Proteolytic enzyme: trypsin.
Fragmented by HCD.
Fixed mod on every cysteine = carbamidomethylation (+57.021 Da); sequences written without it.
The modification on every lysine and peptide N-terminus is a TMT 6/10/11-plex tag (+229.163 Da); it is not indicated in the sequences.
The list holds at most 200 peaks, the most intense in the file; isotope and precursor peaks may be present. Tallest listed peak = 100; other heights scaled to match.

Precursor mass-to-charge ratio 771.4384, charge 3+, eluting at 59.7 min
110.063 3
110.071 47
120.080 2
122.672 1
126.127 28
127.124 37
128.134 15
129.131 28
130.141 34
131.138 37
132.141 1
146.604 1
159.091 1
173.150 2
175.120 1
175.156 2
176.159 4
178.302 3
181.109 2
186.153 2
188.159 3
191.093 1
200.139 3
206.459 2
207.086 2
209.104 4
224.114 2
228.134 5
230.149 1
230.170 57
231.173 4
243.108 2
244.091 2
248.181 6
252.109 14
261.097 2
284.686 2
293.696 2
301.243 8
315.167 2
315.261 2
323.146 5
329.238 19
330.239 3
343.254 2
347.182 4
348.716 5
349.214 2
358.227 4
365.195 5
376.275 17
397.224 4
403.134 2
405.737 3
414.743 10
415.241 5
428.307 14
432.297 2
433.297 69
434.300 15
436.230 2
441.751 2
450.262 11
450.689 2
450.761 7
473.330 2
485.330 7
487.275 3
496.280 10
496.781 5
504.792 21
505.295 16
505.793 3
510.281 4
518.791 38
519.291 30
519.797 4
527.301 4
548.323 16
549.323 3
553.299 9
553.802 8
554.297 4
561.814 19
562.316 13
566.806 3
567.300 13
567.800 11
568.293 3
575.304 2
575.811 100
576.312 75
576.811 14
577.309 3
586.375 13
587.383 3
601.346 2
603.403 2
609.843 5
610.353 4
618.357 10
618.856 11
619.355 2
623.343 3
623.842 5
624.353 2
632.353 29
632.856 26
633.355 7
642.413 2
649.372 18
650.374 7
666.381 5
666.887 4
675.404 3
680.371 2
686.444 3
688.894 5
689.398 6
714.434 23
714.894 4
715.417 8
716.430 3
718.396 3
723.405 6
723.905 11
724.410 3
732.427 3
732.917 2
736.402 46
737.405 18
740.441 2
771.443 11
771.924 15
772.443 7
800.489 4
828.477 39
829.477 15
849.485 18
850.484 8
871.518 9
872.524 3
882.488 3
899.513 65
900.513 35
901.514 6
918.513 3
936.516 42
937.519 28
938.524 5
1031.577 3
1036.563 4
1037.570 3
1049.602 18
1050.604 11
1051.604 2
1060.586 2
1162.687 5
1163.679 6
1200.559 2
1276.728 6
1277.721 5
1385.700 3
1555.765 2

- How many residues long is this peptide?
  Residue count: 18.

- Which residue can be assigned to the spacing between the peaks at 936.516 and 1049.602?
  For a gap of 113.086, the match is leucine or isoleucine (L/I), with residue mass 113.084.

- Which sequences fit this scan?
  #1 VVGTQNAHNLISISTDGK [0.99]

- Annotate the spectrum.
  - immonium H, 110.071
- tag reporter, 126.127
- tag reporter, 127.124
- tag reporter, 128.134
- tag reporter, 129.131
- tag reporter, 130.141
- tag reporter, 131.138
- tag reporter isotope, 132.141
- internal-AH-CO, 181.109
- internal-NL-CO, 200.139
- internal-AH, 209.104
- internal-HN-CO, 224.114
- internal-NL, 228.134
- whole tag, 230.170
- whole tag isotope, 231.173
- internal-QN, 243.108
- internal-HN, 252.109
- a1, 301.243
- internal-NAH, 323.146
- b1, 329.238
- b1 isotope, 330.239
- internal-HNL, 365.195
- y1, 376.275
- b2, 428.307
- y2, 433.297
- y2 isotope, 434.300
- internal-AHNL, 436.230
- b3, 485.330
- b8-NH3(2+), 510.281
- b8(2+), 518.791
- b8(2+) isotope, 519.291
- b8(2+) 2nd isotope, 519.797
- y3, 548.323
- y3 isotope, 549.323
- b9-H2O(2+), 566.806
- b9-NH3(2+), 567.300
- b9-NH3(2+) isotope, 567.800
- b9(2+), 575.811
- b9(2+) isotope, 576.312
- b9(2+) 2nd isotope, 576.811
- b9(2+) 3rd isotope, 577.309
- b4, 586.375
- b4 isotope, 587.383
- b10-H2O(2+), 623.343
- b10-NH3(2+), 623.842
- b10(2+), 632.353
- b10(2+) isotope, 632.856
- b10(2+) 2nd isotope, 633.355
- y4, 649.372
- y4 isotope, 650.374
- a5, 686.444
- b11(2+), 688.894
- b11(2+) isotope, 689.398
- b5, 714.434
- y5-H2O, 718.396
- b12-H2O(2+), 723.405
- b12-NH3(2+), 723.905
- b12-NH3(2+) isotope, 724.410
- y5, 736.402
- y5 isotope, 737.405
- b6, 828.477
- b6 isotope, 829.477
- y6, 849.485
- y6 isotope, 850.484
- a7, 871.518
- a7 isotope, 872.524
- b7-NH3, 882.488
- b7, 899.513
- b7 isotope, 900.513
- b7 2nd isotope, 901.514
- y7-H2O, 918.513
- y7, 936.516
- y7 isotope, 937.519
- y7 2nd isotope, 938.524
- b8, 1036.563
- b8 isotope, 1037.570
- y8, 1049.602
- y8 isotope, 1050.604
- y8 2nd isotope, 1051.604
- y9, 1162.687
- y10, 1276.728
- y10 isotope, 1277.721

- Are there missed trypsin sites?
  Missed cleavages: none.

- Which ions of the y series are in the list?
  y1, y2, y3, y4, y5, y6, y7, y8, y9 and y10.

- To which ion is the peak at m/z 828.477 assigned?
  The identity of the m/z 828.477 peak is b6: the first 6 residues (VVGTQN), charge 1+.

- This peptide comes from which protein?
  Cytoplasmic dynein 1 intermediate chain 2 (DYNC1I2, Q13409, Homo sapiens), residues 389 to 406; number of other genes with the same peptide: 1.